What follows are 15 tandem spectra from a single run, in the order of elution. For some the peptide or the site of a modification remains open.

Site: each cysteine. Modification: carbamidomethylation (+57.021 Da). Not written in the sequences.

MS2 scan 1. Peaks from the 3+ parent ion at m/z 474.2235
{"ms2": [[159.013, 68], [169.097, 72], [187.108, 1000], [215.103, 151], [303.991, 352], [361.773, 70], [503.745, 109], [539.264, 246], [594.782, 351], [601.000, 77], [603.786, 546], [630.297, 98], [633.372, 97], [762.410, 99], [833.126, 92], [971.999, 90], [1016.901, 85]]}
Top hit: DVEADEEDSRKK (0.90)
Elemental formula: C56H93N17O26 | Matched intensity: 72% | Backbone bonds with an ion: 5 of 11 | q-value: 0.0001
Peak annotations: y5 at 633.37; y6 at 762.41; y8 2+ at 503.75; y9 2+ at 539.26; y10 2+ at 603.79; b2 at 215.10; y10-H2O 2+ at 594.78; a2 at 187.11

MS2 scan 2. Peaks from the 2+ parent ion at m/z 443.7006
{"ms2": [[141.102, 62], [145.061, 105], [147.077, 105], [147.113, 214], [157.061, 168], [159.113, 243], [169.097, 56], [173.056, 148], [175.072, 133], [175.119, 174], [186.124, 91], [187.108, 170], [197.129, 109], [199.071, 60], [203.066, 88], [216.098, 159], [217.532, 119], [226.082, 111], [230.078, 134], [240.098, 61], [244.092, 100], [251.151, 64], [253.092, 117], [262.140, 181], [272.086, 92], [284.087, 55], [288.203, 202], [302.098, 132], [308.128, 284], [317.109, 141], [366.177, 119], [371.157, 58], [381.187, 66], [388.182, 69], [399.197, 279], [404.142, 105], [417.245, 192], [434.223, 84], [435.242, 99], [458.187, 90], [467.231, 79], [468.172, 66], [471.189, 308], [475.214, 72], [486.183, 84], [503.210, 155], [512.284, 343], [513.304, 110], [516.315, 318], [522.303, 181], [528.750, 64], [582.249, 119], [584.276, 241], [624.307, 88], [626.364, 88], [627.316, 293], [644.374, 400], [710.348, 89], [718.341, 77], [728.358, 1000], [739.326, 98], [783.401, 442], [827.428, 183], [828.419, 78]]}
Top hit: FDGAAYDK (0.90)
Elemental formula: C40H55N9O14 | Matched intensity: 6% | Backbone bonds with an ion: 4 of 7 | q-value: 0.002
Peak annotations: y1 at 147.11; y2 at 262.14; y6 at 624.31; y7 at 739.33

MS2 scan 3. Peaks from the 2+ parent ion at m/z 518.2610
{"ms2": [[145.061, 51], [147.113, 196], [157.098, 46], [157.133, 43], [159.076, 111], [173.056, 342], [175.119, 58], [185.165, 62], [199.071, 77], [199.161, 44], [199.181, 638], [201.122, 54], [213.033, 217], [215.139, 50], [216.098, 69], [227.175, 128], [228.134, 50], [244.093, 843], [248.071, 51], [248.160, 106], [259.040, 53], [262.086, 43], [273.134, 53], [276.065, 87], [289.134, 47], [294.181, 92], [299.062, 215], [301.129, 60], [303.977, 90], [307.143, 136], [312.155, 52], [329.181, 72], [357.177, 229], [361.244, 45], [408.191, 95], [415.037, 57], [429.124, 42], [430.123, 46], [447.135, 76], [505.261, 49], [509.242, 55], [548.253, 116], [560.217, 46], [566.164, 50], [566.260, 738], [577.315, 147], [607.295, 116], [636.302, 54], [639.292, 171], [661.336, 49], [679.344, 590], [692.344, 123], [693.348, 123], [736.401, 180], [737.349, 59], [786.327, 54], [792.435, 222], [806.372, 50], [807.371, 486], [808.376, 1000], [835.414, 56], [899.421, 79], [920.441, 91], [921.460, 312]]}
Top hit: DGALLGTTCK (0.99)
Elemental formula: C42H74N12O16S | Matched intensity: 39% | Backbone bonds with an ion: 8 of 9 | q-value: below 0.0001
Peak annotations: y1 at 147.11; y2 at 307.14; y3 at 408.19; y4 at 509.24; y5 at 566.26; y6 at 679.34; y7 at 792.44; b2 at 173.06; b3 at 244.09; b4 at 357.18; y2-H2O at 289.13; y5-H2O at 548.25; y6-H2O at 661.34; a2 at 145.06; a3 at 216.10; a4 at 329.18

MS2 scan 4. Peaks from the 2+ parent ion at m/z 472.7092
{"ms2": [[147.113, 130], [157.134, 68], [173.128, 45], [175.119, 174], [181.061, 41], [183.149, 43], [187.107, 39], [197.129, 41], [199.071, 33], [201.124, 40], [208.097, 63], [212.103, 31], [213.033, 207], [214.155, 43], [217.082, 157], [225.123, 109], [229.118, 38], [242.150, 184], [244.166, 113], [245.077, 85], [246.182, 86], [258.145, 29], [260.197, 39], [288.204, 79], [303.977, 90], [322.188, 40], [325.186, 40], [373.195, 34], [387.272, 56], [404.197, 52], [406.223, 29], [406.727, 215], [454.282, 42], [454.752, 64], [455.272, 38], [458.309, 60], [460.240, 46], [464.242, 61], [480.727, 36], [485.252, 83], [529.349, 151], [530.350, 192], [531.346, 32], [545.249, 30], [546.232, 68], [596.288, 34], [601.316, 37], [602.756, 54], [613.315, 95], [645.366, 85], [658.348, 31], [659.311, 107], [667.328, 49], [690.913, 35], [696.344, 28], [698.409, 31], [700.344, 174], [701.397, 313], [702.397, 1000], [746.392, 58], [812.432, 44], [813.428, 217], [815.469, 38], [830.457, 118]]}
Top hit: DESQYFR (0.90)
Elemental formula: C41H57N11O15 | Matched intensity: 14% | Backbone bonds with an ion: 5 of 6 | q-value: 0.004
Peak annotations: y1 at 175.12; y2 at 322.19; y3 at 485.25; y4 at 613.32; y5 at 700.34; b2 at 245.08; y4-NH3 at 596.29; a2 at 217.08

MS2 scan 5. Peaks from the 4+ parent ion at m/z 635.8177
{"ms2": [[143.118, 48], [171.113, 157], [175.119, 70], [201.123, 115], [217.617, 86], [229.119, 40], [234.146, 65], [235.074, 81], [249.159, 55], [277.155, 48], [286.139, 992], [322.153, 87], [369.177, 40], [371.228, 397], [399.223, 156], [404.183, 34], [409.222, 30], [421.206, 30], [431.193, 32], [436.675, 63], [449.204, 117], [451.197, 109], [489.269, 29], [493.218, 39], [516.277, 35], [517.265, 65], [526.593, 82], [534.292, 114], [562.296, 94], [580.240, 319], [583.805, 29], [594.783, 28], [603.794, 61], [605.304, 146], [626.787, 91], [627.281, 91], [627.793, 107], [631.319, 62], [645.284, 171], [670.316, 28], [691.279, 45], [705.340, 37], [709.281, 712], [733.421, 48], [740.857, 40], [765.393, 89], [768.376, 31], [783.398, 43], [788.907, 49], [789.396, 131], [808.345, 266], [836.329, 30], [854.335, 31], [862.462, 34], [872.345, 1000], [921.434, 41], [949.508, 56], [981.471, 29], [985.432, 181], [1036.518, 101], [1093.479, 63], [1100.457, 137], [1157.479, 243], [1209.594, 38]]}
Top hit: SLHAVEGAPTPAAEPSSGLHGAAEQR (0.90)
Elemental formula: C107H170N34O38 | Matched intensity: 11% | Backbone bonds with an ion: 10 of 25 | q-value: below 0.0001
Peak annotations: y1 at 175.12; y6 at 631.32; y7 at 768.38; y12 at 1209.59; y12 2+ at 605.30; y14 2+ at 705.34; y15 2+ at 740.86; y16 2+ at 789.40; y16 3+ at 526.59; b2 at 201.12; b4 at 409.22; b8 at 765.39
Looks chimeric with: LGDLYEEEM[Oxidation]R [z=2] - b2 at 171.11; b3 at 286.14; y2 at 322.15; b4 at 399.22; y3 at 451.20; y4 at 580.24; y5 at 709.28; y6 at 872.35; y7 at 985.43; y8 at 1100.46; y9 at 1157.48

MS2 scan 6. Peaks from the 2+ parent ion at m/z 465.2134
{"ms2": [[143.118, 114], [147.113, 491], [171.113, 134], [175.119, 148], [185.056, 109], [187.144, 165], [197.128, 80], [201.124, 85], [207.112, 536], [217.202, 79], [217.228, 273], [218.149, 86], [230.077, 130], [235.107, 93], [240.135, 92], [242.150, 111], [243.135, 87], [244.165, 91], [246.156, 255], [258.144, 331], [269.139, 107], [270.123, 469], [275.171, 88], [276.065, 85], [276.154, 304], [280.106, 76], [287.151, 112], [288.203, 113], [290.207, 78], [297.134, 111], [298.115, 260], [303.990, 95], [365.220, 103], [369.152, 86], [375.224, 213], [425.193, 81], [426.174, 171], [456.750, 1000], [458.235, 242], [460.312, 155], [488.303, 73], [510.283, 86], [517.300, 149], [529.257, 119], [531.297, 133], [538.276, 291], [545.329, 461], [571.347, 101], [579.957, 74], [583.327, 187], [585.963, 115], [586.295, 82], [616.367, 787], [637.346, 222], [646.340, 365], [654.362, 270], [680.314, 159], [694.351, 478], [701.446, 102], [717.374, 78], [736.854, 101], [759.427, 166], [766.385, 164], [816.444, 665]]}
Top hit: DCAAFFAK (0.90)
Elemental formula: C42H60N10O12S | Matched intensity: 10% | Backbone bonds with an ion: 5 of 7 | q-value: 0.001
Peak annotations: y1 at 147.11; y2 at 218.15; y3 at 365.22; y5 at 583.33; y6 at 654.36; b2 at 276.07; y2-NH3 at 201.12

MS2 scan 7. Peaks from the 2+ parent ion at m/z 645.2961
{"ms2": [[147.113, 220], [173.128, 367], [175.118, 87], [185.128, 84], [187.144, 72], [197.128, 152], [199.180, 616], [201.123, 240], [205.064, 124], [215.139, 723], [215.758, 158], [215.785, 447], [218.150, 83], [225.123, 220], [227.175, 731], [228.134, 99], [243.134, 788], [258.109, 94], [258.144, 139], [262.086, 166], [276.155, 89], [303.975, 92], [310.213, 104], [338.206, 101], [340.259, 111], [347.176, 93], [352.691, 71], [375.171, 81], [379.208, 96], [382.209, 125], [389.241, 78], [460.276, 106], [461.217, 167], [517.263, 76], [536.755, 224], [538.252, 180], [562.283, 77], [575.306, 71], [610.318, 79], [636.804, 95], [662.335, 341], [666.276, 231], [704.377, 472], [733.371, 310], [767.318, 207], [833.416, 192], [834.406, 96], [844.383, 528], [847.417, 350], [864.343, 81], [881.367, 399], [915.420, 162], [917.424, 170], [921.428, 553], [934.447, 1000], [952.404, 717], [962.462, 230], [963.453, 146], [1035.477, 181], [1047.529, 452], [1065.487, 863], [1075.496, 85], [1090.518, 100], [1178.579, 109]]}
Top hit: M[Oxidation]GGLAPPDDSWK (0.90)
Elemental formula: C56H84N14O19S | Matched intensity: 10% | Backbone bonds with an ion: 5 of 11 | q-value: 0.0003
Peak annotations: y1 at 147.11; y7 at 844.38; y8 at 915.42; b2 at 205.06; b3 at 262.09; b4 at 375.17; b5-CH4SO at 382.21; a4 at 347.18
Looks chimeric with: ELISNASDALEK [z=2] - b2 at 243.13; y2 at 276.16; y3 at 389.24; y4 at 460.28; y5 at 575.31; y6 at 662.34; y7 at 733.37; y8 at 847.42; y9 at 934.45; y10 at 1047.53

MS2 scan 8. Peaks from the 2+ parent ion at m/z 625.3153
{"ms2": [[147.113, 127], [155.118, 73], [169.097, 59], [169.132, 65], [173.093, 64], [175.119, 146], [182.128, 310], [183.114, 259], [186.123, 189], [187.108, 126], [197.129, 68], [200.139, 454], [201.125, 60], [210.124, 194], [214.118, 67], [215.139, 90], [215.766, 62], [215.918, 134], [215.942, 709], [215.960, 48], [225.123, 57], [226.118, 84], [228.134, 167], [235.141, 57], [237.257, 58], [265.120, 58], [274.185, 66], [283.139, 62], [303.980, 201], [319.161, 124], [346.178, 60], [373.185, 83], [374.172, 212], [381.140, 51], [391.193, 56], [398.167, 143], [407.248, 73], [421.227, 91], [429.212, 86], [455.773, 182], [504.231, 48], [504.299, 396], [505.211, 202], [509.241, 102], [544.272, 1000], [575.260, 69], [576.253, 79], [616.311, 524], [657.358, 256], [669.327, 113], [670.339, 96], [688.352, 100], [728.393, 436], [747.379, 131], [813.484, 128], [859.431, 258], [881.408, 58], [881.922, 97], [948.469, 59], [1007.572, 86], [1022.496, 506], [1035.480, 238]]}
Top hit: QVYMALPQGDK (0.99)
Elemental formula: C55H88N14O17S | Matched intensity: 51% | Backbone bonds with an ion: 7 of 10 | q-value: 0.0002
Peak annotations: y1 at 147.11; y3 at 319.16; y5 at 544.27; y6 at 657.36; y7 at 728.39; y8 at 859.43; y9 at 1022.50; b2 at 228.13; b3 at 391.19; y4-H2O at 429.21; b2-H2O at 210.12; b3-H2O at 373.19; b3-NH3 at 374.17; b4-H2O at 504.23; b4-NH3 at 505.21; b5-H2O at 575.26; b5-NH3 at 576.25; b6-H2O at 688.35; a2 at 200.14; p-H2O 2+ at 616.31; internal PQ at 226.12; internal PQG at 283.14; internal PQGD at 398.17

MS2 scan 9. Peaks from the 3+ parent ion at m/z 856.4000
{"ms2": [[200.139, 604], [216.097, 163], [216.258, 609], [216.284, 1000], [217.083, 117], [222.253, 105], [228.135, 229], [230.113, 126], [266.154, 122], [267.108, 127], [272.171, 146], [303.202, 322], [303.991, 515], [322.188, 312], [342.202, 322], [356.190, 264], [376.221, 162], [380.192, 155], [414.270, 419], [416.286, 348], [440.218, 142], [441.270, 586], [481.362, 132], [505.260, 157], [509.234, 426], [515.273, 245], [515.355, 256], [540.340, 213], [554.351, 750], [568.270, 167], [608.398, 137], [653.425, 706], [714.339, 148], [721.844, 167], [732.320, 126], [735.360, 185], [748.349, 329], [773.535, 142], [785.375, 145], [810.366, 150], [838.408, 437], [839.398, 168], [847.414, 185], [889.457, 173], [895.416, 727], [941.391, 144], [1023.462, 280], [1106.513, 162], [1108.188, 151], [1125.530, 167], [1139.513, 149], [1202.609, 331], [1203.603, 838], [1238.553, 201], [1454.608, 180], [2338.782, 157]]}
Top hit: NLQTEQASLQSENTQFENETQK (0.90)
Elemental formula: C105H167N31O44 | Matched intensity: 24% | Backbone bonds with an ion: 10 of 21 | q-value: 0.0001
Peak annotations: y3 at 376.22; y4 at 505.26; y6 at 748.35; y7 at 895.42; y8 at 1023.46; y10 at 1238.55; y19 2+ at 1106.51; b2 at 228.14; b3 at 356.19; b6 at 714.34; b7 at 785.38; y14-H2O 2+ at 839.40; b4-NH3 at 440.22; b5-H2O at 568.27; a2 at 200.14

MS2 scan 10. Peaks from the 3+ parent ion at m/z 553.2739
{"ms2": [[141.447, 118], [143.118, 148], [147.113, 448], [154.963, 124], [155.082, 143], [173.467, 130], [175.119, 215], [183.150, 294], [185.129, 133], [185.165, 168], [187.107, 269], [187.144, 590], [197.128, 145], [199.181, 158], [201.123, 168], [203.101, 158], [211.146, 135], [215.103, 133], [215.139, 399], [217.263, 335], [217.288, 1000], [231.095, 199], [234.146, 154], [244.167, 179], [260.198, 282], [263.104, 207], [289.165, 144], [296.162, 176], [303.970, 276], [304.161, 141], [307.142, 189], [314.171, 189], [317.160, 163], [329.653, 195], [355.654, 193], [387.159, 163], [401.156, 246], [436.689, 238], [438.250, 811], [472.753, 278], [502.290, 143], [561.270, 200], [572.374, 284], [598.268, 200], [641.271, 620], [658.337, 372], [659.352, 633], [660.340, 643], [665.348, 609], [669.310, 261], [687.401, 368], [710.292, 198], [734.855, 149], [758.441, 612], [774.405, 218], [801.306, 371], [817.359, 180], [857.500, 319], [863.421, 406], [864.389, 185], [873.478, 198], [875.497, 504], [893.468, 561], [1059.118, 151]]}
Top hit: M[Oxidation]EHQVCVADVNVLK (0.99)
Elemental formula: C69H116N20O23S2 | Matched intensity: 19% | Backbone bonds with an ion: 7 of 13 | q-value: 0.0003
Peak annotations: y1 at 147.11; y2 at 260.20; y5 at 572.37; y6 at 687.40; y7 at 758.44; y8 at 857.50; b5 at 641.27; b6 at 801.31; b6 2+ at 401.16

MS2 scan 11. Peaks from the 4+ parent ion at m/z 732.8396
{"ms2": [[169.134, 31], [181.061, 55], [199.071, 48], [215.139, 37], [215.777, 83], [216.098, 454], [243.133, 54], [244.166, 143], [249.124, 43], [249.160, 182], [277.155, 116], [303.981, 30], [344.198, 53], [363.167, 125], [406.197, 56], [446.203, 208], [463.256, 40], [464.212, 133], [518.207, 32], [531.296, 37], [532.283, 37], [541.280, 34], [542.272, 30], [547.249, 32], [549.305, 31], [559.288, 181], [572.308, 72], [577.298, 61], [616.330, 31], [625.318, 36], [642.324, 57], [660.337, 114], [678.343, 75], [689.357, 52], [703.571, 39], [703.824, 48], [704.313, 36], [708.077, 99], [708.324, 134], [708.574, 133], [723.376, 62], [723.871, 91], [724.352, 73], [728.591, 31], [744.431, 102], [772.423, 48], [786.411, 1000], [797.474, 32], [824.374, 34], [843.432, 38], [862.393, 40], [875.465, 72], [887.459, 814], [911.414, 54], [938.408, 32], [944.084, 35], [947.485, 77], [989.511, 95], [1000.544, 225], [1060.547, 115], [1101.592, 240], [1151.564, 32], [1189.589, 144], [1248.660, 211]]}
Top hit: VPFDAATLHTSTAMAAQHGMDDDGRGQK (0.60)
Peak annotations: y6 at 660.34; y18 2+ at 938.41; y25 3+ at 862.39; y26 3+ at 911.41; y27 4+ at 708.08; b3 at 344.20; y6-H2O at 642.32; a2 at 169.13; p-NH3 4+ at 728.59; y27 4+ iso1 at 708.32; y27 4+ iso2 at 708.57
Looks chimeric with: SQFTITPGSEQIR [z=2] - b2 at 216.10; b3 at 363.17; b4 at 464.21; b5 at 577.30; b6 at 678.34; y6 at 689.36; y7 at 786.41; y8 at 887.46; y9 at 1000.54; y10 at 1101.59; y11 at 1248.66

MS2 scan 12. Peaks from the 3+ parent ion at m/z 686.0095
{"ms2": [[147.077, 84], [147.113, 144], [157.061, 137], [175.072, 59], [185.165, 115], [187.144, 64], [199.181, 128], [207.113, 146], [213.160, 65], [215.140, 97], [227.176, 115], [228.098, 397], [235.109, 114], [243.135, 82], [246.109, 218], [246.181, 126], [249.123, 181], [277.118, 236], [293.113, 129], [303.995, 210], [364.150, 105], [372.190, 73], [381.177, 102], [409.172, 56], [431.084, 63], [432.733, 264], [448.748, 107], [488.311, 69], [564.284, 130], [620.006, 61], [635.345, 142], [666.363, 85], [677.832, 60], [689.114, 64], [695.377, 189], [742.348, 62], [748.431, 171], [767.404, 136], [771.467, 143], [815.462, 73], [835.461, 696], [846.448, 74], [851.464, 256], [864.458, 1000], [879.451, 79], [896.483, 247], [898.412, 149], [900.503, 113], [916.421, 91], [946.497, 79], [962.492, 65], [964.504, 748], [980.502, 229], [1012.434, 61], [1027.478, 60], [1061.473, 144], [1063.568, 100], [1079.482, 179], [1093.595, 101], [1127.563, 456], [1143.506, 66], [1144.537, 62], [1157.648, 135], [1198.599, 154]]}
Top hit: FHLSQESSYIPTQYSLR (0.90)
Elemental formula: C93H138N24O29 | Matched intensity: 21% | Backbone bonds with an ion: 6 of 16 | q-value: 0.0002
Peak annotations: y5 at 666.36; y6 at 767.40; y7 at 864.46; y7 2+ at 432.73; b6 at 742.35; b8 at 916.42; b9 at 1079.48; y7-H2O at 846.45; b8-H2O at 898.41; b9-H2O at 1061.47
Looks chimeric with: SSAYESLM[Oxidation]EIVK [z=2] - y1 at 147.11; b2 at 175.07; b3 at 246.11; y2 at 246.18; b4 at 409.17; y4 at 488.31; y5 at 635.35; y6 at 748.43; y7 at 835.46; y8 at 964.50; y9 at 1127.56; y10 at 1198.60

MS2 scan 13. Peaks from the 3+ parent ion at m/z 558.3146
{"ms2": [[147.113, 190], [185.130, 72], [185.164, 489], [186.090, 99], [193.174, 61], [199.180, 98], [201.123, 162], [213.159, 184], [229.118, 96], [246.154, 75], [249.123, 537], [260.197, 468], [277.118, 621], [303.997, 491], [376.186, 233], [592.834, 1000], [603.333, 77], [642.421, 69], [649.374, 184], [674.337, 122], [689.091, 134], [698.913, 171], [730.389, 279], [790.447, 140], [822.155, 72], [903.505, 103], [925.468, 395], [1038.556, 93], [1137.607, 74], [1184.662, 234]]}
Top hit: FEVIPQSVRLEDLK (0.90)
Elemental formula: C76H125N19O23 | Matched intensity: 65% | Backbone bonds with an ion: 5 of 13 | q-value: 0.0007
Peak annotations: y1 at 147.11; y2 at 260.20; y10 at 1184.66; y10 2+ at 592.83; y11 2+ at 649.37; y12 2+ at 698.91; b2 at 277.12; b3 at 376.19; a2 at 249.12; internal VI-CO at 185.16; internal EV-CO at 201.12; internal VI at 213.16; internal EV at 229.12

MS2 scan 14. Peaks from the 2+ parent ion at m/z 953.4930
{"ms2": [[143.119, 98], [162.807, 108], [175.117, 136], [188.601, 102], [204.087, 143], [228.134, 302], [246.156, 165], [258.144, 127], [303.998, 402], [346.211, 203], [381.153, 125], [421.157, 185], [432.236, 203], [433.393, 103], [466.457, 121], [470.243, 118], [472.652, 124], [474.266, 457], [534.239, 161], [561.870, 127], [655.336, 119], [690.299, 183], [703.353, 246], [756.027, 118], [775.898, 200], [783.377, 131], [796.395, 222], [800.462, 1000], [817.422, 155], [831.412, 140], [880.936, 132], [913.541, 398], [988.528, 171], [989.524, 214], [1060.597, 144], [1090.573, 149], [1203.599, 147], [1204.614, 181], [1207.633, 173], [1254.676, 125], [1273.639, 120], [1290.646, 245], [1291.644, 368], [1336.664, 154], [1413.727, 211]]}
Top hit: LNLDNEM[Oxidation]FIGGLVGAAQK (0.90)
Elemental formula: C83H136N22O27S | Matched intensity: 34% | Backbone bonds with an ion: 8 of 17 | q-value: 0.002
Peak annotations: y3 at 346.21; y5 at 474.27; y9 at 800.46; y10 at 913.54; y11 at 1060.60; y12 at 1207.63; y15 2+ at 783.38; b2 at 228.13; y2-NH3 at 258.14; y16-NH3 2+ at 831.41

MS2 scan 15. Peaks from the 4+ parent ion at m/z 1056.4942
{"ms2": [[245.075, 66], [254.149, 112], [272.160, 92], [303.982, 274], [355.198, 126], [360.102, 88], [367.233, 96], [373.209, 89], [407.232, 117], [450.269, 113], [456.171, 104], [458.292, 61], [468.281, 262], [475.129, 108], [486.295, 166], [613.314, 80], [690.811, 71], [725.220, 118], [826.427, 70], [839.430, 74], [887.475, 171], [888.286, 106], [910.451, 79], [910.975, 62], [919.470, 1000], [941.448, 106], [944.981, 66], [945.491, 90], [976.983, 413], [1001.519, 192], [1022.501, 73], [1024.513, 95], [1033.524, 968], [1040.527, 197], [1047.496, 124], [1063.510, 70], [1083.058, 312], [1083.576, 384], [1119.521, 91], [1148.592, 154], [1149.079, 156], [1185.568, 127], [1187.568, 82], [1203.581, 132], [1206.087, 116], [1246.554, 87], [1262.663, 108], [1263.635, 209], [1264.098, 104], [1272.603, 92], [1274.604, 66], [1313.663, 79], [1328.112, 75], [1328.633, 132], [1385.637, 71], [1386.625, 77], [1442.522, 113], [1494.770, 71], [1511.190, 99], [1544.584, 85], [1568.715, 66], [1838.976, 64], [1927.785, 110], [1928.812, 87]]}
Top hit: LGTITPDGADVYSYDEDDMVLDPNLAEHLSHFGIDM[Oxidation]LK (0.90)
Elemental formula: C185H280N44O65S2 | Matched intensity: 67% | Backbone bonds with an ion: 18 of 37 | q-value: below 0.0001
Peak annotations: y3 at 407.23; y7 at 839.43; y9 at 1063.51; y11 at 1313.66; y16 2+ at 919.47; y16 3+ at 613.31; y17 2+ at 976.98; y18 2+ at 1033.52; y19 2+ at 1083.06; y20 2+ at 1148.59; y21 2+ at 1206.09; y23 2+ at 1328.11; y24 2+ at 1385.64; y33 3+ at 1246.55; b3 at 272.16; b5 at 486.30; b9 at 826.43; b10 at 941.45; b11 at 1040.53; b12 at 1203.58; b15 at 1568.72; b18 at 1927.79; y16-H2O 2+ at 910.45; y17-CH4SO 2+ at 944.98; y18-CH4SO 2+ at 1001.52; y18-H2O 2+ at 1024.51; b3-H2O at 254.15; b4-H2O at 367.23; b5-H2O at 468.28; b11-H2O at 1022.50; b12-H2O at 1185.57; b13-H2O at 1272.60; internal DE at 245.08; internal DED at 360.10; internal GTIT at 373.21; internal PDGAD at 456.17; internal DEDD at 475.13; y17-CH4SO 2+ iso1 at 945.49

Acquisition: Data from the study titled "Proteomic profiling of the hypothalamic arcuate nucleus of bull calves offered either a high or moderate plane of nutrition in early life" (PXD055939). Source species: Bos taurus. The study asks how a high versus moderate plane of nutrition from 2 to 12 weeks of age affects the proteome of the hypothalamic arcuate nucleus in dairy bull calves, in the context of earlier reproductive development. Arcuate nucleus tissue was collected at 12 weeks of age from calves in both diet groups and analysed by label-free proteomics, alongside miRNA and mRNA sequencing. Conditions of this sample: material: hypothalamic arcuate nucleus. Digestion: trypsin. The spectra come from Q Exactive HF, and fragmentation was by HCD.